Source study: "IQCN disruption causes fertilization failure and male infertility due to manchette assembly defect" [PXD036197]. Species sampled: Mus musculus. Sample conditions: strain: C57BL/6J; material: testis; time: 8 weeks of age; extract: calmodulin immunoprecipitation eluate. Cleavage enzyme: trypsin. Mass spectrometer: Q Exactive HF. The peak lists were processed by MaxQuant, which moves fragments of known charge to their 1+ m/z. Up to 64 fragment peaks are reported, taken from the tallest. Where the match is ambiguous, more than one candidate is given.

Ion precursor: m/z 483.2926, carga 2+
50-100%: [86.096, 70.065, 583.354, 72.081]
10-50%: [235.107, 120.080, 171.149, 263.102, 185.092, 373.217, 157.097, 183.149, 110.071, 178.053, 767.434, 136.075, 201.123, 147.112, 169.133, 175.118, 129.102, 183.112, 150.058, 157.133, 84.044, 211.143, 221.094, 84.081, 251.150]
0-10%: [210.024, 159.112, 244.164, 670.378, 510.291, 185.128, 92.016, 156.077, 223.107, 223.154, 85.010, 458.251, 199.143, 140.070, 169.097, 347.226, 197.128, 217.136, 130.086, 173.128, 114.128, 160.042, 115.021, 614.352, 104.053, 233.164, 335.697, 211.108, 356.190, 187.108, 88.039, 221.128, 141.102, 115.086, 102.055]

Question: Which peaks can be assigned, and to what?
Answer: 175.118: y_1 | 373.217: y_3 | 583.354: y_5 | 670.378: y_6 | 335.697: y_6^2+ | 767.434: y_7 | 199.143: b_2 | 356.190: y_3-17 | 171.149: a_2 | 157.097: internal PS-28 | 169.133: internal VP-28 | 183.149: internal PL-28 | 185.092: internal PS | 197.128: internal VP | 211.143: internal PL | 70.065: Imm-P | 72.081: Imm-V | 86.096: Imm-L/I

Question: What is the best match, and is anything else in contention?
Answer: VVPSPLPTR
Chance of being right: 0.98

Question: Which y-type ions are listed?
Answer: y1, y3, y5, y6 and y7.

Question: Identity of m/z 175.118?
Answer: Identity of m/z 175.118: y_1 - the last residue (R), charge 1+.

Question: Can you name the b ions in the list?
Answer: b2.